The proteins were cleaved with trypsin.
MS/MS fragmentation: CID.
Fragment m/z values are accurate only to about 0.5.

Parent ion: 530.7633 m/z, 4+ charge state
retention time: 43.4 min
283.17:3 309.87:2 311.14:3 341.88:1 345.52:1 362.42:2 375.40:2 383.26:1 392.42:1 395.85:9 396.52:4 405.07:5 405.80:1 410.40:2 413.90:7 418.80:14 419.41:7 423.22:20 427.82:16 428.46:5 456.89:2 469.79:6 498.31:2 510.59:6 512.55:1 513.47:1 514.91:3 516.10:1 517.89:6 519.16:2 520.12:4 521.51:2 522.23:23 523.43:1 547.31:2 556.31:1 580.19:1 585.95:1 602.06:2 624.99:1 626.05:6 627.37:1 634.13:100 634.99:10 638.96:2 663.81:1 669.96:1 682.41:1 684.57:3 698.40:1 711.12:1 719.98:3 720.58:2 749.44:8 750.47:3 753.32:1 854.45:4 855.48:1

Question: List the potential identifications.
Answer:
1. INHVAM[Oxidation]ATPDIDKAASM[Oxidation]FR (98%)

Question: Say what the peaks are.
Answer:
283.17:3 [n/a] 309.87:2 [n/a] 311.14:3 [n/a] 341.88:1 [n/a] 345.52:1 [n/a] 362.42:2 [n/a] 375.40:2 [n/a] 383.26:1 [n/a] 392.42:1 [n/a] 395.85:9 [n/a] 396.52:4 [n/a] 405.07:5 [n/a] 405.80:1 [n/a] 410.40:2 [n/a] 413.90:7 [y7++] 418.80:14 [b8-H2O++] 419.41:7 [n/a] 423.22:20 [y11+++] 427.82:16 [b8++] 428.46:5 [n/a] 456.89:2 [n/a] 469.79:6 [n/a] 498.31:2 [n/a] 510.59:6 [n/a] 512.55:1 [n/a] 513.47:1 [n/a] 514.91:3 [n/a] 516.10:1 [n/a] 517.89:6 [n/a] 519.16:2 [n/a] 520.12:4 [n/a] 521.51:2 [n/a] 522.23:23 [b15+++] 523.43:1 [n/a] 547.31:2 [n/a] 556.31:1 [n/a] 580.19:1 [n/a] 585.95:1 [n/a] 602.06:2 [n/a] 624.99:1 [n/a] 626.05:6 [n/a] 627.37:1 [n/a] 634.13:100 [y11++] 634.99:10 [n/a] 638.96:2 [n/a] 663.81:1 [n/a] 669.96:1 [n/a] 682.41:1 [n/a] 684.57:3 [y12++] 698.40:1 [n/a] 711.12:1 [n/a] 719.98:3 [y13++] 720.58:2 [n/a] 749.44:8 [n/a] 750.47:3 [n/a] 753.32:1 [n/a] 854.45:4 [b8] 855.48:1 [b8 M+1]

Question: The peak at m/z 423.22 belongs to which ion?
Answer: The ion observed at m/z 423.22 is y11+++. It represents the last 11 residues (PDIDKAASMFR), charge 3+.

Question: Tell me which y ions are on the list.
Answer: y7, y11, y12 and y13.

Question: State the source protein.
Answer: Methylmalonyl-CoA epimerase, mitochondrial (A0A8W8IAC4), residues 42 to 60.